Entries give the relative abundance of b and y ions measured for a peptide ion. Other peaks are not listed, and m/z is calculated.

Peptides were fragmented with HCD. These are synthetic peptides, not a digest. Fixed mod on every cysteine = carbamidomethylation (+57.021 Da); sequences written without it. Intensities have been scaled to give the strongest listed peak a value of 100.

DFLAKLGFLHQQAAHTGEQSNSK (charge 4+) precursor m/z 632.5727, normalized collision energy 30
147.113 29.66 = y1
234.145 19.15 = y2
263.103 100.00 = b2
376.187 41.92 = b3
425.699 7.83 = y8++
447.224 8.78 = b4
508.238 28.52 = y14+++
559.967 9.87 = b15+++
563.278 32.23 = y5
593.649 9.73 = b16+++
613.963 32.35 = y17+++
651.657 64.06 = y18+++
693.324 38.38 = y13++
694.356 84.38 = y19+++
698.357 9.86 = b19+++
718.035 74.76 = y20+++
749.342 55.91 = y7
755.729 41.38 = y21+++
761.853 44.70 = y14++
765.382 11.79 = b21+++
770.917 32.42 = b14++
818.395 13.10 = y15++
839.447 13.39 = b15++
850.390 64.26 = y8
891.930 10.83 = y16++
920.440 36.38 = y17++
976.982 39.11 = y18++
987.449 10.69 = y9

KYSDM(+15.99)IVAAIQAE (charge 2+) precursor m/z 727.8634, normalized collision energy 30
148.060 70.21 = y1
219.098 59.47 = y2
347.156 27.25 = y3
427.210 16.27 = b7++
460.240 8.05 = y4
462.728 38.28 = b8++
498.247 40.33 = b9++
554.789 13.09 = b10++
602.314 4.65 = y6
618.818 9.13 = b11++
754.344 6.95 = b6
853.412 25.46 = b7
924.450 34.89 = b8
995.487 100.00 = b9
1108.571 50.88 = b10
1236.629 15.11 = b11

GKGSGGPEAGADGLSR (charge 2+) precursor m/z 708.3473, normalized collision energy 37
175.119 16.99 = y1
186.124 35.25 = b2
243.145 9.55 = b3
262.151 8.02 = y2
330.177 10.99 = b4
375.235 3.00 = y3
387.199 9.67 = b5
432.257 100.00 = y4
444.220 12.06 = b6
486.741 9.86 = y10++
547.283 11.05 = y5
618.321 10.16 = y6
670.315 3.66 = b8
675.342 60.45 = y7
679.837 11.85 = y15++
741.353 6.84 = b9
746.379 50.34 = y8
798.374 3.12 = b10
875.422 13.40 = y9
972.474 59.91 = y10
984.438 4.35 = b12
1029.496 33.81 = y11
1041.460 2.85 = b13
1086.517 50.10 = y12
1173.549 36.18 = y13
1230.571 66.85 = y14

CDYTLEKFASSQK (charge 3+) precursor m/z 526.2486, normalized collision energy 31
147.113 63.43 = y1
275.171 8.25 = y2
276.065 52.10 = b2
362.203 14.03 = y3
398.222 21.46 = y7++
439.128 23.78 = b3
449.235 46.22 = y4
462.743 16.44 = y8++
519.285 46.66 = y9++
520.273 84.38 = y5
540.176 13.42 = b4
569.809 77.20 = y10++
651.340 100.00 = y11++
667.341 83.89 = y6
708.854 51.27 = y12++
795.436 20.57 = y7
924.479 24.30 = y8
1037.563 5.32 = y9